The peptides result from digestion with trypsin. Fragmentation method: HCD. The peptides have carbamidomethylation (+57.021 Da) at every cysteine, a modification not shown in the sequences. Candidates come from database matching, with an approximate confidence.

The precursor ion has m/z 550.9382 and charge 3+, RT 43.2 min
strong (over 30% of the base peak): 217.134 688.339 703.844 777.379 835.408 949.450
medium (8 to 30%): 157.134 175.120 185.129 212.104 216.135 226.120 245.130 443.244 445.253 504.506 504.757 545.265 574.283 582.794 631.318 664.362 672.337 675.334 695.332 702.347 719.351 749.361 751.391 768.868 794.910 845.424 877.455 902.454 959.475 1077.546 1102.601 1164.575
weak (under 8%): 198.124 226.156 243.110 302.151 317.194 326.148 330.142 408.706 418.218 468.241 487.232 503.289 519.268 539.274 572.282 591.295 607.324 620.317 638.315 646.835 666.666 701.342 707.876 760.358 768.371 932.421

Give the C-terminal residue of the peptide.
Arginine (R).

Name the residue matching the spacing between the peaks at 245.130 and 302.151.
Taking the difference yields 57.021, in agreement with glycine (G), residue mass 57.021.

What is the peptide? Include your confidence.
PFGGQSKNFGGEQAAR
Confidence in the match: 99%

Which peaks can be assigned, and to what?
703.844,y14++
777.379,y15++
688.339,y7
217.134,a2
949.450,y9
835.408,y8
695.332,y14-NH3++
768.868,y15-NH3++
631.318,y6
245.130,b2
445.253,y4
675.334,y13++
1164.575,y11
175.120,y1
1077.546,y10
545.265,prec-NH3+++
574.283,y11-NH3++
216.135,int. SK
582.794,y11++
330.142,int. GGQS
317.194,y3
768.371,y15-H2O++
539.274,y10++
932.421,y9-NH3
487.232,b5
302.151,b3
638.315,y12-NH3++
243.110,int. GGQ
198.124,int. SK-H2O
408.706,b8++

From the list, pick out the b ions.
b2, b3, b5 and b8.